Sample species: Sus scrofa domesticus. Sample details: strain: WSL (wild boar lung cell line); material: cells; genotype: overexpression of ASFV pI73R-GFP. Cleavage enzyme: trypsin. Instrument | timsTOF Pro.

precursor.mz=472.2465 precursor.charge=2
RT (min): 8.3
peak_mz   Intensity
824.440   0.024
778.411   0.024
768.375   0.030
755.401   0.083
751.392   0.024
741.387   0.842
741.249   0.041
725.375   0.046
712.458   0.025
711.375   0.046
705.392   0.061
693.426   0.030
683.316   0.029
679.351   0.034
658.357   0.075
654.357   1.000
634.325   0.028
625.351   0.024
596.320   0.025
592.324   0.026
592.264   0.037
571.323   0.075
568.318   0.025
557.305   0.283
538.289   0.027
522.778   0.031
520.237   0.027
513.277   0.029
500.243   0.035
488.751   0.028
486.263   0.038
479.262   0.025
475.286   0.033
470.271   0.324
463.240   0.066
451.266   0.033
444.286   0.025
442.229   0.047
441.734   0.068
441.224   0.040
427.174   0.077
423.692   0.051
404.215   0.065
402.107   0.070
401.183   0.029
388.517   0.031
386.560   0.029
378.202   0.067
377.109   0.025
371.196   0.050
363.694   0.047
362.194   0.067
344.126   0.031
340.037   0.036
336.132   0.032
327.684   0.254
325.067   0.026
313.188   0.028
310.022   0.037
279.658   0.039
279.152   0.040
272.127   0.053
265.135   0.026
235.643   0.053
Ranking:
#1 TTSPSPTPR, 0.90
Modified residues: none
Precursor error: +1.5 ppm
Explained intensity: 60%
Cleavages seen: 4 of 8
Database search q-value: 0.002
Measured neutral mass: 942.478 Da
Order not shown by the fragments: P6-R9
Ion assignments: y4 = 470.271 | y4 2+ = 235.643 | y5 +S = 557.305 | y5 2+ = 279.152 | y6 +P = 654.357 | y6 2+ = 327.684 | y7 +S = 741.387 | y7 2+ = 371.196 | y7-H2O 2+ = 362.194 | y8-H2O = 824.440 | b3-H2O = 272.127 | p-H2O 2+ = 463.240